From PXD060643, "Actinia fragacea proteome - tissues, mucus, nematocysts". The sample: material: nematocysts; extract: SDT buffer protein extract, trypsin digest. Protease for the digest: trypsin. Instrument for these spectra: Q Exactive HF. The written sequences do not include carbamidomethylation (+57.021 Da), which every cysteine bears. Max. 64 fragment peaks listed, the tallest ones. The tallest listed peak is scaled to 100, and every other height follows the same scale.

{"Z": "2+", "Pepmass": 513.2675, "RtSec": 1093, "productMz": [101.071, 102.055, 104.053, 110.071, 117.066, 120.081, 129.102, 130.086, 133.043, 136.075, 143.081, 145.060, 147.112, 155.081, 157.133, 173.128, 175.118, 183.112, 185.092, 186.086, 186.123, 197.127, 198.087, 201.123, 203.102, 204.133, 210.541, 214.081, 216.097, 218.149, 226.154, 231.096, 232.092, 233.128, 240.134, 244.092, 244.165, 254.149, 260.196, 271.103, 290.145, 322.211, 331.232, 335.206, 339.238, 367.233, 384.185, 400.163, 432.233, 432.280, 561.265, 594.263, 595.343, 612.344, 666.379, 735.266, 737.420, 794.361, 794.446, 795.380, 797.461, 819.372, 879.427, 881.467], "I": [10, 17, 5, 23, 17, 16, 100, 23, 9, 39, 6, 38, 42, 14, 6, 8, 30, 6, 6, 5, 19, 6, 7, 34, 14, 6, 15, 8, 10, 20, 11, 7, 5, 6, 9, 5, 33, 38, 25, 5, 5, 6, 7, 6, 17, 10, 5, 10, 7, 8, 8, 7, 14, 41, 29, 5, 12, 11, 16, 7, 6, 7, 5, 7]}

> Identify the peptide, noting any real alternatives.
1) SGSGAAYTIAK (prob. 0.99)

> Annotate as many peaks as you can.
mz,ion
129.102,y1-H2O
147.112,y1
136.075,Y immonium
145.060,b2
201.123,y2-NH3
666.379,y6
130.086,y1-NH3
218.149,y2
117.066,a2
595.343,y5
737.420,y7
216.097,internal SGA
214.081,b3-H2O
432.280,y4
198.087,internal SGA-H2O
881.467,y9
331.232,y3
432.233,y9-H2O++
879.427,b10
271.103,b4-H2O
232.092,b3

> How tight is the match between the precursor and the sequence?
Calculated m/z: 513.2667; error: +1.5 ppm.

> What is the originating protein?
FERM, ARHGEF and pleckstrin domain-containing protein 1-like (LOC116291639, A0A6P8HFU6, Actinia tenebrosa), residues 687 to 697.

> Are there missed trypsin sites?
Zero.

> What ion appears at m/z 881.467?
m/z 881.467 represents y9, namely the last 9 residues (SGAAYTIAK), charge 1+.